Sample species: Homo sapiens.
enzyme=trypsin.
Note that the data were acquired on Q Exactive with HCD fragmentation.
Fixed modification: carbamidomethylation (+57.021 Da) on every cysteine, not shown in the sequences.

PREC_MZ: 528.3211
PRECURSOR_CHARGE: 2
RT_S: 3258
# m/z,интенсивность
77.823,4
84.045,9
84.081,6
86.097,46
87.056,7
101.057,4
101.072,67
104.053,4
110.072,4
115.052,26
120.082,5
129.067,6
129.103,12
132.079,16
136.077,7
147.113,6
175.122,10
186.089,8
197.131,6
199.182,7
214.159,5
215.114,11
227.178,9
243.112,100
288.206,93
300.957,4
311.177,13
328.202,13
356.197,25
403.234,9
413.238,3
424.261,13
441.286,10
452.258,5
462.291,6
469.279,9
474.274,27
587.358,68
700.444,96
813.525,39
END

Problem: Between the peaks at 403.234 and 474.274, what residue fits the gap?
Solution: Gap 71.040: alanine (A), residue mass 71.037.

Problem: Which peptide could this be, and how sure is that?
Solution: GGQILIADLR
Certainty: 0.99

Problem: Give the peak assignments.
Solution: 84.045 imm(Q-NH3), 86.097 imm(L/I), 87.056 a2, 101.072 imm(Q), 115.052 b2, 175.122 y1, 186.089 int GQ, 199.182 int IL-CO, 215.114 a3, 227.178 int IL, 243.112 b3, 288.206 y2, 328.202 a4, 356.197 b4, 403.234 y3, 441.286 a5, 452.258 b5-NH3, 462.291 y8-H2O 2+, 469.279 b5, 474.274 y4, 587.358 y5, 700.444 y6, 813.525 y7

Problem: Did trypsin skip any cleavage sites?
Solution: Zero.

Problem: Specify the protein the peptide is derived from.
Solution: Protein SEC13 homolog (SEC13, P55735), residues 45 to 54.

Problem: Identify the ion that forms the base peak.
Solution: The ion observed at m/z 243.112 is b3. It represents the first 3 residues (GGQ), charge 1+.

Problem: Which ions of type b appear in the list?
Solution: b2, b3, b4 and b5.